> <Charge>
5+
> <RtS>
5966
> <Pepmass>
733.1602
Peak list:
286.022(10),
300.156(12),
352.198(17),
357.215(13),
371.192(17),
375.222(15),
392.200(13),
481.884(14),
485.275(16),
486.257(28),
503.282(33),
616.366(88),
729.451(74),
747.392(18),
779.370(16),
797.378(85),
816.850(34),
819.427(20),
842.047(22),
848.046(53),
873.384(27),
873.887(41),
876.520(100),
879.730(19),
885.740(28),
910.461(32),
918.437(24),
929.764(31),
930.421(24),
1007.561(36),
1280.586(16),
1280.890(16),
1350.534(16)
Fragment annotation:
* 352.198 = b3+
* 357.215 = y3-H2O+
* 371.192 = internal LQE
* 375.222 = y3+
* 392.200 = internal IMF
* 485.275 = y4-H2O+
* 486.257 = y4-NH3+
* 503.282 = y4+
* 616.366 = y5+
* 729.451 = y6+
* 779.370 = b8-H2O+
* 797.378 = b8+
* 848.046 = b23+++
* 873.384 = b16++
* 873.887 = b16++ 13C
* 876.520 = y7+
* 885.740 = b24+++
* 910.461 = b9+
* 1007.561 = y8+
Top candidate: HTIAGTTDLPC(mmts)DVTHHPKPTEDEIMFILQEVK
Match confidence: good
PTMs: methylthio (MMTS) blocking on C11 | Molecular formula: C160H253N41O51S3 | Precursor error: +0.5 ppm | Matched intensity: 73% | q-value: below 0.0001 | Protein: Glycerol-3-phosphate dehydrogenase (LOC103507480, A0A3Q0IP96) | Protein positions: 343-374 | Species: Diaphorina citri | Precursor neutral mass: 3660.765 Da | Stretches of unproven order: H1-I3, A4-D8, P10-H16, P17-E23, E30-K32

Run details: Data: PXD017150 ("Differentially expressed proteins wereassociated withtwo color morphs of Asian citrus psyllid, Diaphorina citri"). The sample was sourced from Diaphorina citri. The study compares protein profiles of blue and non-blue (gray and yellow) color morphs of the Asian citrus psyllid, which differ in flight capacity and in how efficiently they transmit the Huanglongbing-associated bacterium. It also asks how infection with that bacterium changes the abundance of immunity-related proteins in each morph. Protein digestion was performed with trypsin. Source instrument: Q Exactive.